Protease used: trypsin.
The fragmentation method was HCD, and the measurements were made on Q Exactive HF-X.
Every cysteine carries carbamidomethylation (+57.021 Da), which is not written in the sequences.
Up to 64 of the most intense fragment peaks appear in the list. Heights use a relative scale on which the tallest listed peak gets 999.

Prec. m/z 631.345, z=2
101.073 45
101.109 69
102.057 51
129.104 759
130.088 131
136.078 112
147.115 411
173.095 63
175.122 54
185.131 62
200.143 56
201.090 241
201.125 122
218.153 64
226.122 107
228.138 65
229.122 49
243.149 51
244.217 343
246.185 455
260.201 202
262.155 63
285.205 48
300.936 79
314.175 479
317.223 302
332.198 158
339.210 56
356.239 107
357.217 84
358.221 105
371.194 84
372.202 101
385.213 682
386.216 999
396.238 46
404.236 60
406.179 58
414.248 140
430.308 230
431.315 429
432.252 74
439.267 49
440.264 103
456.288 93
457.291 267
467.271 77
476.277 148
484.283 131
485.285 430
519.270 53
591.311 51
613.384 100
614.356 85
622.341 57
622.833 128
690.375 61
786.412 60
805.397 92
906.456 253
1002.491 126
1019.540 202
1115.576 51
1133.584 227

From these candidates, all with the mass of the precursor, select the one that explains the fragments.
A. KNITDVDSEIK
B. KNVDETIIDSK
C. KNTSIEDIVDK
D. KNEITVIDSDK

A, peptide KNITDVDSEIK.

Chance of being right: 99%
Peak labels: 147.115 = y1 +K | 260.201 = y2 +I | 476.277 = y4 +SE | 591.311 = y5 +D | 690.375 = y6 +V | 805.397 = y7 +D | 906.456 = y8 +T | 1019.540 = y9 +I | 1133.584 = y10 +N | 243.149 = b2 +KN | 356.239 = b3 +I | 786.412 = b7 | 1002.491 = b9 +SE | 1115.576 = b10 +I | 129.104 = y1-H2O | 130.088 = y1-NH3 | 226.122 = b2-NH3 | 339.210 = b3-NH3 | 439.267 = b4-H2O | 101.109 = a1 | 622.341 = precursor-H2O 2+ | 622.833 = precursor-NH3 2+ | 102.057 = imm E